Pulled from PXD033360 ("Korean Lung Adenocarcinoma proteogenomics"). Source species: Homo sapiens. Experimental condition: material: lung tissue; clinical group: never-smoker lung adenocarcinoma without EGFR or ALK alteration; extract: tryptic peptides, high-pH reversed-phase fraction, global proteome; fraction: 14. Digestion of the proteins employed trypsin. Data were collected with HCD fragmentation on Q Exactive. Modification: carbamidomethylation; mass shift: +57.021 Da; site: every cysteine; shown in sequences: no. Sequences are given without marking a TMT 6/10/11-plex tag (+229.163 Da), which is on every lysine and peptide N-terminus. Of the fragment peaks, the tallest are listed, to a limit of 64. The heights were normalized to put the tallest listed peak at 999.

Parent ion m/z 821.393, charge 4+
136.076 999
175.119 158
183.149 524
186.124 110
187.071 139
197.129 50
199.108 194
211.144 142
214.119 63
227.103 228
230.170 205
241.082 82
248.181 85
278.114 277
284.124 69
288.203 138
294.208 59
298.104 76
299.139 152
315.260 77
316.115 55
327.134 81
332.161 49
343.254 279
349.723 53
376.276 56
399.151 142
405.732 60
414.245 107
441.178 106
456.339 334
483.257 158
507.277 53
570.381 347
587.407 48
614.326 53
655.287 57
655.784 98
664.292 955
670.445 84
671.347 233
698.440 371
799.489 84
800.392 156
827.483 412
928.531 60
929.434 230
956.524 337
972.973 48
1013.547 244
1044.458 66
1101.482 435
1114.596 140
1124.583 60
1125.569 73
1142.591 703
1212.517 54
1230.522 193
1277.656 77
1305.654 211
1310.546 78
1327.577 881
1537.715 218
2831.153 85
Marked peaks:
175.119  y1
288.203  y2
343.254  b1
456.339  b2
570.381  b3
698.440  b4
827.483  b5
956.524  b6
1013.547  b7
1142.591  b8
1305.654  b9
614.326  y5-CH4SO
671.347  y6-CH4SO
800.392  y7-CH4SO
929.434  y8-CH4SO
1044.458  y9-CH4SO
1101.482  y10-CH4SO
1230.522  y11-CH4SO
1327.577  y12-CH4SO
1537.715  y14-CH4SO
1124.583  b8-H2O
1125.569  b8-NH3
315.260  a1
670.445  a4
799.489  a5
928.531  a6
1114.596  a8
1277.656  a9
284.124  int(PEG)
298.104  int(EEG-H2O)
316.115  int(EEG)
399.151  int(PEGD)
441.178  int(YYN)
136.076  imm Y
230.170  intact tag
Peptide matches:
- LLNQEEGEYYNVPIPEGDEEGNM(+15.99)ELR [very likely, 90%]
Mods: oxidation on M23 | Chemical formula: C138[13C]4H217N34[15N]O52S | Bonds covered: 11 of 25 | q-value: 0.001 | Protein match: Protein kinase C alpha type (PRKCA, P17252) | Protein positions: 277-302 | Order not fixed by the main ion series: Y10-E24